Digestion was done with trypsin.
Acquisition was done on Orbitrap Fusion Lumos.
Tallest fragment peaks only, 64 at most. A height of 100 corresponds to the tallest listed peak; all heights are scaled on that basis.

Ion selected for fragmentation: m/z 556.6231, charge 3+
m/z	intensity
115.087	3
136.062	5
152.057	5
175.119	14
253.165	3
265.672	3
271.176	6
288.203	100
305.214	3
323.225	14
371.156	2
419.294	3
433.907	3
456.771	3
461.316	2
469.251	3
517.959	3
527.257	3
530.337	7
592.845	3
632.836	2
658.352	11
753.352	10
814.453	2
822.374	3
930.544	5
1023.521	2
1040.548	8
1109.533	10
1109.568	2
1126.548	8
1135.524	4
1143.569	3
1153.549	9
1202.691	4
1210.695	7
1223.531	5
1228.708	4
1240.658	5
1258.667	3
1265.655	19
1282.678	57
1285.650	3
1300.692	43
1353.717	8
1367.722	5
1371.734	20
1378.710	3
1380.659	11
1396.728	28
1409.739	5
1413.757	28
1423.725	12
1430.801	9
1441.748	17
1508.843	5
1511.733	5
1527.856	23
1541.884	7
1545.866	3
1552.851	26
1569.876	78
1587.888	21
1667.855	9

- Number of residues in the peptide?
  Its length is 11 residues.

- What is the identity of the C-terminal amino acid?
  R = arginine.

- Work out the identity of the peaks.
  175.12	y1
288.20	y2
658.35	y6
814.45	y7
1040.55	y9
461.32	b1
1380.66	b9
271.18	y2-NH3
1023.52	y9-NH3
1109.57	y10-H3PO4
530.34	b2-H3PO4
265.67	b2-H3PO4^2
456.77	b5-H3PO4^2
1282.68	b9-H3PO4
1667.86	prec
371.16	PTGD internal
305.21	tag ion

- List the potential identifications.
    (tmtpro)-RS(ph)PERPTGDLR: 99%

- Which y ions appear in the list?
  y1, y2, y6, y7 and y9.